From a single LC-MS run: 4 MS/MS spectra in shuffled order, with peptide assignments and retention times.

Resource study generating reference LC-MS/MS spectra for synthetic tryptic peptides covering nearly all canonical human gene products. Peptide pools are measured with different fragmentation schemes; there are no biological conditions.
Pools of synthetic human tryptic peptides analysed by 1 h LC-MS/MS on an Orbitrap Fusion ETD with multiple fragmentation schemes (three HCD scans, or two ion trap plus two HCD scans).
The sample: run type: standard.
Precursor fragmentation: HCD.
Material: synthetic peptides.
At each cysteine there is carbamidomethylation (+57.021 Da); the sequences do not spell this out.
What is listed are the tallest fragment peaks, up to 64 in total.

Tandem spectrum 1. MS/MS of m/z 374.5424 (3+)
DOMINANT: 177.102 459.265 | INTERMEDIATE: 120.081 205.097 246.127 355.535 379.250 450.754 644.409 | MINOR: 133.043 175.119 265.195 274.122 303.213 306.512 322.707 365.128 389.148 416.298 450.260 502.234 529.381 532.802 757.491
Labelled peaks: 175.119 [y1 +R], 303.213 [y2 +K], 416.298 [y3 +L], 529.381 [y4 +I], 265.195 [y4 2+], 644.409 [y5 +D], 322.707 [y5 2+], 757.491 [y6 +I], 379.250 [y6 2+], 459.265 [y7 2+ +C], 306.512 [y7 3+], 532.802 [y8 2+ +F], 355.535 [y8 3+], 205.097 [b2 +GF], 365.128 [b3 +C], 450.260 [y7-H2O 2+], 450.754 [y7-NH3 2+], 177.102 [a2], 246.127 [CI-CO internal], 274.122 [CI internal], 389.148 [CID internal], 502.234 [CIDI internal], 120.081 [F immonium], 133.043 [C(cam) immonium]
What it could be:
1. GFCIDILKR (prob. 0.99)
Recorded at 40.6 min

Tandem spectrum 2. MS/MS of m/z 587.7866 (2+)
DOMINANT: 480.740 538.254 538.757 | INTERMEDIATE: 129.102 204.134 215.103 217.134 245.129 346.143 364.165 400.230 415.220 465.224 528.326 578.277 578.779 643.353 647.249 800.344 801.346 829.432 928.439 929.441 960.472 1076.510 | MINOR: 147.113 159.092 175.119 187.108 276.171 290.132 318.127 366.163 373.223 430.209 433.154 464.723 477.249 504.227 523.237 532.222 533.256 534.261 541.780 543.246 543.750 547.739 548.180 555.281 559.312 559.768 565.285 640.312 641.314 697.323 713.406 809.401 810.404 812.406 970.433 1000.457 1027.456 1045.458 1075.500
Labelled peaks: 175.119 [y1 +R], 400.230 [y3 +PQ], 528.326 [y4 +K], 643.353 [y5 +D], 829.432 [y6 +W], 415.220 [y6 2+], 960.472 [y7 +M], 480.740 [y7 2+], 1075.500 [y8 +D], 538.254 [y8 2+], 215.103 [b2 +VD], 346.143 [b3 +M], 532.222 [b4 +W], 647.249 [b5 +D], 1000.457 [b8 +KPQ], 812.406 [y6-NH3], 187.108 [a2], 504.227 [a4], 578.779 [p-H2O 2+], 290.132 [MW-CO internal], 318.127 [MW internal], 430.209 [WDK internal], 433.154 [DMW internal], 548.180 [DMWD internal], 159.092 [W immonium], 538.757 [y8 2+ iso1]
What it could be:
1. VDMWDKPQR (prob. 0.99)
Further peaks fit a co-eluting peptide: PFKCYICGK, charge 2, m/z 586.78; its peaks: 147.113 [y1], 204.134 [y2], 245.129 [b2], 364.165 [y3], 373.223 [b3], 477.249 [y4], 533.256 [b4], 640.312 [y5], 800.344 [y6], 809.401 [b6], 928.439 [y7]
Recorded at 23.6 min

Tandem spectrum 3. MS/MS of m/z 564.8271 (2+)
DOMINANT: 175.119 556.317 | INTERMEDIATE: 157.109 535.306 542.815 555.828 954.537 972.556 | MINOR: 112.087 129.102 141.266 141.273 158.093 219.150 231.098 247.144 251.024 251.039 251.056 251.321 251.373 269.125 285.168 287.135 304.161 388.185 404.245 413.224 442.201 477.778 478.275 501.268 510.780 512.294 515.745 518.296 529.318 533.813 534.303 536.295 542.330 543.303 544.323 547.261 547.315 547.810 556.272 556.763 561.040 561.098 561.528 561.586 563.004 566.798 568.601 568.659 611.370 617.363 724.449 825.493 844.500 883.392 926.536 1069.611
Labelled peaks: 175.119 [y1 +R], 304.161 [y2 +E], 518.296 [y4 +LT], 617.363 [y5 +V], 844.500 [y7 +QV], 972.556 [y8 +Q], 285.168 [b2 +RQ], 413.224 [b3 +Q], 512.294 [b4 +V], 611.370 [b5 +V], 724.449 [b6 +L], 825.493 [b7 +T], 954.537 [b8 +E], 477.778 [b8 2+], 157.109 [y1-H2O], 158.093 [y1-NH3], 287.135 [y2-NH3], 388.185 [y3-NH3], 501.268 [y4-NH3], 404.245 [b7-H2O 2+], 555.828 [p-H2O 2+], 556.317 [p-NH3 2+], 231.098 [TE internal], 112.087 [R-NH3 immonium]
What it could be:
1. RQQVVLTER (prob. 0.99)
Recorded at 18.2 min

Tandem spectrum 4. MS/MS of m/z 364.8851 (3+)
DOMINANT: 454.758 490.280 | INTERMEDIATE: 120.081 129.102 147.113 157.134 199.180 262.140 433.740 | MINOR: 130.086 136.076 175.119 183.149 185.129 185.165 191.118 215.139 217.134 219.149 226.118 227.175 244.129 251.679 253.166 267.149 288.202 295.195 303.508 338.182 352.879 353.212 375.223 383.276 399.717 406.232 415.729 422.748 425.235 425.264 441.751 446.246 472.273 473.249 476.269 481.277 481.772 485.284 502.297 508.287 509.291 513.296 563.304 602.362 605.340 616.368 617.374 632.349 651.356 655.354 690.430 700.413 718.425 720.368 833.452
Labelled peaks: 147.113 [y1 +K], 262.140 [y2 +D], 375.223 [y3 +L], 476.269 [y4 +T], 563.304 [y5 +S], 433.740 [y7 2+ +RF], 490.280 [y8 2+ +I], 227.175 [b2 +LI], 383.276 [b3 +R], 617.374 [b5 +FS], 718.425 [b6 +T], 129.102 [y1-H2O], 130.086 [y1-NH3], 244.129 [y2-H2O], 481.277 [y8-H2O 2+], 481.772 [y8-NH3 2+], 700.413 [b6-H2O], 199.180 [a2], 690.430 [a6], 215.139 [TL internal], 120.081 [F immonium]
What it could be:
1. LIRFSTLDK (prob. 0.99)
Recorded at 31.8 min